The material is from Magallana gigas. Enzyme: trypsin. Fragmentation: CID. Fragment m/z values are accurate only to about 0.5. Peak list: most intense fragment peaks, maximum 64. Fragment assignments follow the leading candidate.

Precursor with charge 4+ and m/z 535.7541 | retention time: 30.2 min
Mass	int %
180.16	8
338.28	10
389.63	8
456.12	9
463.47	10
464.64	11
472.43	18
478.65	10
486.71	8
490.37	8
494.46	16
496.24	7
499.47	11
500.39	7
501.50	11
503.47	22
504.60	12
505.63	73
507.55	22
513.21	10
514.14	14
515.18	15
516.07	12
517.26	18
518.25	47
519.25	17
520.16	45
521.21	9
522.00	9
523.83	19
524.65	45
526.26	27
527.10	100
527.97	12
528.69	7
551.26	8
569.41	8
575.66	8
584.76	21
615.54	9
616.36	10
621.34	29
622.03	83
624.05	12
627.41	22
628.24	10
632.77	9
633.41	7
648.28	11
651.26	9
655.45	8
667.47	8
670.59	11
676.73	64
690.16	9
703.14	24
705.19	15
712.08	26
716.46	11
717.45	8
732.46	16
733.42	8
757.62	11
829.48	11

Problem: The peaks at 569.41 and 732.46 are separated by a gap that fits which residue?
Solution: Peak-to-peak difference 163.05; matches tyrosine (Y), residue mass 163.06.

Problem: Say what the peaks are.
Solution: 569.41 is y4; 732.46 is y5; 651.26 is y10(2+); 757.62 is y12(2+); 505.63 is y12(3+); 676.73 is y16(3+); 490.37 is b4; 520.16 is b9(2+); 648.28 is b11(2+); 627.41 is b5 or y15(3+); 733.42 is y5 13C

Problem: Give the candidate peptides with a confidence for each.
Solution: LM[Oxidation]QTHPDQAEQIYEHQR (confidence 0.99)

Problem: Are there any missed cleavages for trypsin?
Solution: The peptide contains none.